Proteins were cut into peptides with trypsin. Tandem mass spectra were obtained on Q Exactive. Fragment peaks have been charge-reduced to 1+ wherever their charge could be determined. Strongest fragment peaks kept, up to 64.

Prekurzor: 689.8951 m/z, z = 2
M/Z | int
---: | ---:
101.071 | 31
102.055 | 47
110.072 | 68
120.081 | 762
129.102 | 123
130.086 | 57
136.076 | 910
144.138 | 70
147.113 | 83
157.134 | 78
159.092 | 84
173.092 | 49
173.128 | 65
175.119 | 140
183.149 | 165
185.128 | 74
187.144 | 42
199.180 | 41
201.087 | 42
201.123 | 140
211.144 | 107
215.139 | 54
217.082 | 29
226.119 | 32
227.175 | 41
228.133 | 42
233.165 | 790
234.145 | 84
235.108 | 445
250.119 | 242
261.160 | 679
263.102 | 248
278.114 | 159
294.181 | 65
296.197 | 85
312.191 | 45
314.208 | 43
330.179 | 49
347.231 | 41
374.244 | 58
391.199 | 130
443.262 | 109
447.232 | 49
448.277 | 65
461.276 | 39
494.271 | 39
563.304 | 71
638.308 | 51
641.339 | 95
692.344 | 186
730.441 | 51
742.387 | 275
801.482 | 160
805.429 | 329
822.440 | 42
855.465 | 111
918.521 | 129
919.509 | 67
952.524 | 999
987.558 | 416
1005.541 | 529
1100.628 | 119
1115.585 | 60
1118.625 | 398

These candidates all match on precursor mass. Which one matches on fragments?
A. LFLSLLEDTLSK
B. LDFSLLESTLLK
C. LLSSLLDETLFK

A, i.e. LFLSLLEDTLSK.

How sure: 99%
Ion assignments:
147.113 y1
234.145 y2
347.231 y3
448.277 y4
563.304 y5
692.344 y6
805.429 y7
918.521 y8
1005.541 y9
1118.625 y10
261.160 b2
374.244 b3
461.276 b4
129.102 y1-H2O
130.086 y1-NH3
494.271 y9-H2O^2+
1100.628 y10-H2O
443.262 b4-H2O
233.165 a2
173.128 int(LS-CO)
187.144 int(TL-CO)
199.180 int(LL-CO)
201.123 int(LS)
215.139 int(TL)
217.082 int(DT)
227.175 int(LL)
296.197 int(LSL-H2O)
314.208 int(LSL)
102.055 immonium E
120.081 immonium F